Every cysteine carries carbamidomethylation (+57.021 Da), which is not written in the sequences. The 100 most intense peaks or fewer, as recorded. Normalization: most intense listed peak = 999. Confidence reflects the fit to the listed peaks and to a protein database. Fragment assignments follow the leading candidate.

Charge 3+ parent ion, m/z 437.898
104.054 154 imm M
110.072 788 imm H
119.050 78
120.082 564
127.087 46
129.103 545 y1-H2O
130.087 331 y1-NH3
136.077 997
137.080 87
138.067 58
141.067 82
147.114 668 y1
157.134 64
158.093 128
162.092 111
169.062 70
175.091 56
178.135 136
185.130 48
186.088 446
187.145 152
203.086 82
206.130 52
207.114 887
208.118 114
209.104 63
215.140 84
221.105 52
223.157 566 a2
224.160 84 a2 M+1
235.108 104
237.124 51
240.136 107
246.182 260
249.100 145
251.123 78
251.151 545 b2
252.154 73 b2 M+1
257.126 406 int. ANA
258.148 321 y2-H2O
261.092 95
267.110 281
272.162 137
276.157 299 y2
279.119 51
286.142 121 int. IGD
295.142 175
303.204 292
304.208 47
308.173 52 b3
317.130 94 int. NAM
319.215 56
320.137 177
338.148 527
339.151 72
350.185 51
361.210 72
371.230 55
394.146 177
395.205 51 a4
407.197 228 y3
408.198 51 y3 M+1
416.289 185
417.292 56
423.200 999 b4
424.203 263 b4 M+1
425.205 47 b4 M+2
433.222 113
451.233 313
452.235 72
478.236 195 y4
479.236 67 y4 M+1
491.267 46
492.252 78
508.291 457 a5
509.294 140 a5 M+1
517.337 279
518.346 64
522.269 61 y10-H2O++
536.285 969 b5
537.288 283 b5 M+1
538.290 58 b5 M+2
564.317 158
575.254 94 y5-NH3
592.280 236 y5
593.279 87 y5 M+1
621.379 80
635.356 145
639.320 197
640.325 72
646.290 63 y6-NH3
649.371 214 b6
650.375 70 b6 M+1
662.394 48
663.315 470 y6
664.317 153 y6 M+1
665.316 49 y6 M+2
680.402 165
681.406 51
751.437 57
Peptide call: HIGDLLANAMEK [confident]
Modifications: none | Molecular formula: C56H94N16O18S | Theoretical neutral mass: 1310.6653 Da | Intensity explained: 52% | Cleavages seen: 10 of 11 | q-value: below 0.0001 | Neutral mass: 1310.672 Da | Order not shown by the fragments: H1-I2

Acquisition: In terms of species, the sample is from Candida albicans. Conditions of this sample: material: isolated mitochondria; extract: FASP trypsin digest. Digestion of the proteins employed trypsin. Data were collected with HCD fragmentation on LTQ Orbitrap Elite.